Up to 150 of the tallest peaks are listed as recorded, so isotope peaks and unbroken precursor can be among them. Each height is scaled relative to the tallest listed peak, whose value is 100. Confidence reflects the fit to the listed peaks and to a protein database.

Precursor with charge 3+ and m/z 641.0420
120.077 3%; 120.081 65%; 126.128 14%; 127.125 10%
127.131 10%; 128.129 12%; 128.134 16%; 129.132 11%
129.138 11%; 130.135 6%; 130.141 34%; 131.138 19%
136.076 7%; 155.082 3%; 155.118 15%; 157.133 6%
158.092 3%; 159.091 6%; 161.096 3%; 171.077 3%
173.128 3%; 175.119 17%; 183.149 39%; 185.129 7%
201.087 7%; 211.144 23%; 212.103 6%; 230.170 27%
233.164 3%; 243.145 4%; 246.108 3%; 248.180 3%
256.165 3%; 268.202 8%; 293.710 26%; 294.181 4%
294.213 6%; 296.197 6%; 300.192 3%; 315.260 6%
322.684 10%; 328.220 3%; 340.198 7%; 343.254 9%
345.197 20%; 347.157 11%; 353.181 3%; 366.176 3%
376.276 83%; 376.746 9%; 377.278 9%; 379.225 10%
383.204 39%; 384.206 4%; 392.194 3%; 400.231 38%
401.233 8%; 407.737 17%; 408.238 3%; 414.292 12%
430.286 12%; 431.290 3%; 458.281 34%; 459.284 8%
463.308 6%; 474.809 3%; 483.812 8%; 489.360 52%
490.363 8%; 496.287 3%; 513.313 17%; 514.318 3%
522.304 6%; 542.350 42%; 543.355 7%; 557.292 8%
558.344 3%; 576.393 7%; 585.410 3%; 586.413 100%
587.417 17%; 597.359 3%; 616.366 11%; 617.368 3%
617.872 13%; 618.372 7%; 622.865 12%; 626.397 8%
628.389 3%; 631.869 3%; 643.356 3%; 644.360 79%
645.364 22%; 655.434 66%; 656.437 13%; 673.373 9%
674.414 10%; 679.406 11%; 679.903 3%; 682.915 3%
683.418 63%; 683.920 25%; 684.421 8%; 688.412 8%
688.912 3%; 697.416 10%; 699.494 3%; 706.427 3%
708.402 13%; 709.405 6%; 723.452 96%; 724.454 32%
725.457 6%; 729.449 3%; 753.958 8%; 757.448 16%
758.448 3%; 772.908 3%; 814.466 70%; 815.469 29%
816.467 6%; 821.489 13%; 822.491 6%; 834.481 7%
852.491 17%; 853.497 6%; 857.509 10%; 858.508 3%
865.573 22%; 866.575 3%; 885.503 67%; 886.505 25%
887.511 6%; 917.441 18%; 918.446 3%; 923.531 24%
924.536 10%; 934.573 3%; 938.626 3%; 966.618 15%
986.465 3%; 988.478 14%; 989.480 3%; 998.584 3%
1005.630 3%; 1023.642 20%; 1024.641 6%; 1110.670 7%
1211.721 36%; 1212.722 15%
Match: [+229.1629]-DIWIGAIAEPLLPGAR - 99%
Modifications: a TMT 6/10/11-plex tag on the N-terminus | Elemental formula: C87[13C]4H146N21[15N]O23 | Calculated mass: 1920.1036 Da | Mass error: +0.3 ppm | Matched intensity: 44% | Cleavages seen: 13 of 15 | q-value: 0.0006 | Precursor neutral mass: 1920.104 Da | Order not shown by the fragments: P13-A15
Assigned peaks: 175.119 y1 +R, 400.231 y4 +PGA, 513.313 y5 +L, 626.397 y6 +L, 723.452 y7 +P, 852.491 y8 +E, 923.531 y9 +A, 345.197 b1 +[+229.1629]-D, 458.281 b2 +I, 644.360 b3 +W, 757.448 b4 +I, 814.466 b5 +G, 885.503 b6 +A, 998.584 b7 +I, 158.092 y1-NH3, 383.204 y4-NH3, 496.287 y5-NH3, 706.427 y7-NH3, 834.481 y8-H2O, 430.286 a2, 616.366 a3, 729.449 a4, 857.509 a6, 256.165 int. AIA, 159.091 Imm-W, 230.170 cleaved tag, 126.128 tag reporter, 127.125 tag reporter, 127.131 tag reporter, 128.129 tag reporter, 128.134 tag reporter, 129.132 tag reporter, 129.138 tag reporter, 130.135 tag reporter, 130.141 tag reporter, 131.138 tag reporter, 384.206 y4-NH3 isotope, 401.233 y4 isotope, 431.290 a2 isotope, 459.284 b2 isotope, 514.318 y5 isotope, 617.368 a3 isotope, 645.364 b3 isotope, 724.454 y7 isotope, 725.457 y7 2nd isotope, 758.448 b4 isotope, 815.469 b5 isotope, 816.467 b5 2nd isotope, 853.497 y8 isotope, 858.508 a6 isotope, 886.505 b6 isotope, 887.511 b6 2nd isotope, 924.536 y9 isotope

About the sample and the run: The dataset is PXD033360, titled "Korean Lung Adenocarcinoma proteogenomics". Organism of origin: Homo sapiens. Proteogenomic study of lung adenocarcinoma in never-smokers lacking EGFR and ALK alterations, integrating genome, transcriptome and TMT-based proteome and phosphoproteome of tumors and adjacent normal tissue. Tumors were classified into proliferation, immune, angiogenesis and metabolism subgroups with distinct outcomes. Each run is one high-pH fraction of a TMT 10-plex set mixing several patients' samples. Experimental condition: material: lung tissue; clinical group: never-smoker lung adenocarcinoma without EGFR or ALK alteration; extract: tryptic peptides, high-pH reversed-phase fraction, global proteome; fraction: 16. enzyme=trypsin. How were the spectra acquired? On Q Exactive, using HCD.